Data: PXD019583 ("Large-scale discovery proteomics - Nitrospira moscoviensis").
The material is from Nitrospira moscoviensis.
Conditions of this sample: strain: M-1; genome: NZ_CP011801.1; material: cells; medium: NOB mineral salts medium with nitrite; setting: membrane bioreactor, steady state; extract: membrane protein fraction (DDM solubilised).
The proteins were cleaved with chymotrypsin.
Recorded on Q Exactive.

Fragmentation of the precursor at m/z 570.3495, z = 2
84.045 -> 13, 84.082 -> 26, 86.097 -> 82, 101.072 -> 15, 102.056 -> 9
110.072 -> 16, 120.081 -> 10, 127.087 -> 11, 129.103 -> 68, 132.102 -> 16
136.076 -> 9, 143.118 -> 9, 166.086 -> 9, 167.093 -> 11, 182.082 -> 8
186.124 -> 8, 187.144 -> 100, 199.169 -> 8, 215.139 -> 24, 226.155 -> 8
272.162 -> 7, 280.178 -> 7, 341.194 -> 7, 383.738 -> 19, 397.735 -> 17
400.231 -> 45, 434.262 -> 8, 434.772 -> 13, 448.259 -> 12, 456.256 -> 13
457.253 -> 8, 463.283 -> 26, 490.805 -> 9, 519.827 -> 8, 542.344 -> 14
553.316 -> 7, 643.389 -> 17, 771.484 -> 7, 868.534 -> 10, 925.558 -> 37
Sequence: TLGPKGRNAIL 99%
Precursor error: +1.9 ppm
Taxon: Nitrospira moscoviensis
Precursor neutral mass: 1138.684 Da
Peak annotations: 132.102 y1, 643.389 y6, 771.484 y7, 868.534 y8, 434.772 y8 2+, 925.558 y9, 463.283 y9 2+, 519.827 y10 2+, 215.139 b2, 272.162 b3, 448.259 b9 2+, 187.144 a2, 186.124 int KG, 226.155 int PK, 84.082 immonium K-NH3, 86.097 immonium L/I